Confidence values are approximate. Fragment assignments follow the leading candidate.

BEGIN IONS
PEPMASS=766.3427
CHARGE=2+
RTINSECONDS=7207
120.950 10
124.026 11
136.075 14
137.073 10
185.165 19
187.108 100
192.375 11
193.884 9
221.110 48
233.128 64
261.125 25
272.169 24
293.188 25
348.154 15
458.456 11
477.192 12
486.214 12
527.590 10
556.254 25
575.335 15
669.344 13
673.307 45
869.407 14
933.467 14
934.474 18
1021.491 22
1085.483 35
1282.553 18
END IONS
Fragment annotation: 556.254 = y4, 669.344 = y5 +I, 869.407 = y7 +EA, 1085.483 = y9 +SE, 673.307 = y11^2 +PY, 1021.491 = y9-CH4SO, 348.154 = internal PYS, 136.075 = imm. Y
Leading candidate: GEPYSEEAISFM(ox)R, 0.90
Calculated mass: 1530.6661 Da | Precursor error: +3.1 ppm | Bonds covered: 5 of 12 | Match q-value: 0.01 | Protein: Ribonuclease (LOC112289602, A9TJW2) | Protein's organism: Physcomitrium patens | Precursor neutral mass: 1530.671 Da

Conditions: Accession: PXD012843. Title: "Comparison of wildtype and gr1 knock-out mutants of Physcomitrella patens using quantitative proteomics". Sample origin: Physcomitrium patens. Sample conditions: material: protonema; treatment: high light; time: 1 h; mixed genotypes: wild type background (plastid roGFP2 sensor line) and gr1 knockout. Proteins were subjected to digestion with trypsin. The mass spectrometer used was Q Exactive, with HCD as the fragmentation method.